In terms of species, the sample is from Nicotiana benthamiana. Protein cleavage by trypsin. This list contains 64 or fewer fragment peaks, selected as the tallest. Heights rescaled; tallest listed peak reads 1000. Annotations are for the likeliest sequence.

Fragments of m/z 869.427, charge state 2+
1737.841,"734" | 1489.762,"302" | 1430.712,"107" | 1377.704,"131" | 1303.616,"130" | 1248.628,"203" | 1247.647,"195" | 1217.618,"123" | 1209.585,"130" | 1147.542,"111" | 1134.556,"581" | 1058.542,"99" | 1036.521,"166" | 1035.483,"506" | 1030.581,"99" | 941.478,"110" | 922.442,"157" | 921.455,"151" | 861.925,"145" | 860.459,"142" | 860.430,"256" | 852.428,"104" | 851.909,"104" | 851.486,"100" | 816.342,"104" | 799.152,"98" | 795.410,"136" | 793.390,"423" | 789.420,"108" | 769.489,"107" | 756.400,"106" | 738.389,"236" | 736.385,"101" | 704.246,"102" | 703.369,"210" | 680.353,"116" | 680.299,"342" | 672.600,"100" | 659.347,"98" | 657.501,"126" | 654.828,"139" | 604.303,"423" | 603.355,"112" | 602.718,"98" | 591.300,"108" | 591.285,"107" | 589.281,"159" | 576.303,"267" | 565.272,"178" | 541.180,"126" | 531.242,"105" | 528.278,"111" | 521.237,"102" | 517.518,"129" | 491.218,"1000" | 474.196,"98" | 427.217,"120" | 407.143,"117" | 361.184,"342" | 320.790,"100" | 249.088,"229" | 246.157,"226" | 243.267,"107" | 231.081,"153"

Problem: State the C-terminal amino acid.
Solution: Arginine, symbol R.

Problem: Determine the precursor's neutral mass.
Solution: 1736.839 Da, from (m/z − 1.00728) × 2.

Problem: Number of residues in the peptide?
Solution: The peptide is 15 residues long.

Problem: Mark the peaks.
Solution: y2 (246.16) | y3 (361.18) | y5 (565.27) | y6 (680.30) | y7 (793.39) | y8 (921.46) | y9 (1035.48) | y10 (1134.56) | y11 (1247.65) | y13 (1489.76) | b2 (249.09) | b4 (491.22) | b5 (604.30) | b6 (703.37) | b9 (1058.54) | y13-H2O++ (736.39) | b2-H2O (231.08) | b4-CH4SO (427.22) | a5 (576.30) | precursor-H2O++ (860.43) | precursor (1737.84)

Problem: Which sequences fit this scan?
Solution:
  TM[+15.9949]LEIVNQLDGFDAR | 0.99

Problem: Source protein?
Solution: 26S protease regulatory subunit 7 homolog A-like (LOC104236687, A0A1U7XDM0, Nicotiana sylvestris), residues 294 to 308 (not unique: other genes encoding it, 4).

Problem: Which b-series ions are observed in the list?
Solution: b2, b4, b5, b6 and b9.

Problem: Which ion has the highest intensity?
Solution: m/z 491.218: b4, the first 4 residues (TMLE), charge 1+.